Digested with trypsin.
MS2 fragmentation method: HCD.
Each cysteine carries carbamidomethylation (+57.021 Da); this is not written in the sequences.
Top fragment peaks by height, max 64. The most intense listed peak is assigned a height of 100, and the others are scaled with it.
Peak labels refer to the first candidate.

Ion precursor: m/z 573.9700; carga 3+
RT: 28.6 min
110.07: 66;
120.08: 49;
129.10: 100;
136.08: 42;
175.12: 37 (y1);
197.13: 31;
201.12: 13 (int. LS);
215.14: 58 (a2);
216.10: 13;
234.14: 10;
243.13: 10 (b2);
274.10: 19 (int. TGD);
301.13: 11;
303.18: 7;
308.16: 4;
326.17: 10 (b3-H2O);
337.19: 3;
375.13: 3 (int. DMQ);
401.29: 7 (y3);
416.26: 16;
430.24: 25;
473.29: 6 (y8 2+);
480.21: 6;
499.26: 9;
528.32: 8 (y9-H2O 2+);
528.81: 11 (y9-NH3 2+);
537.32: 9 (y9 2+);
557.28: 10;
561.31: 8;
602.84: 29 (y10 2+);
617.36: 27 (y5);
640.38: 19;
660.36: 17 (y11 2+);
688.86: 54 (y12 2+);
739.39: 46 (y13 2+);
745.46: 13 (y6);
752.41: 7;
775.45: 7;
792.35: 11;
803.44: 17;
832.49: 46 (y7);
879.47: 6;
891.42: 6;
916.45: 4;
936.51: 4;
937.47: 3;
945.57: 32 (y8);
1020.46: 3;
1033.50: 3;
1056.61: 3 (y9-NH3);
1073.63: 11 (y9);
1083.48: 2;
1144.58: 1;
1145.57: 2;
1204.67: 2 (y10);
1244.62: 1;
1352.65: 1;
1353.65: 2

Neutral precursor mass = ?
1718.888 Da, found by subtracting 1.00728 from the m/z and multiplying the difference by 3.

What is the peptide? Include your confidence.
ELTGDMQLSKSEILR [very strong, 99%]

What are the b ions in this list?
b2.

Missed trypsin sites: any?
The sequence shows 1: after K10.

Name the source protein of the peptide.
Activating signal cointegrator 1 complex subunit 3 (ASCC3, Q8N3C0), residues 563 to 577.

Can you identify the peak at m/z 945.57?
Ion y8 is the peak at m/z 945.57: the last 8 residues (LSKSEILR), charge 1+.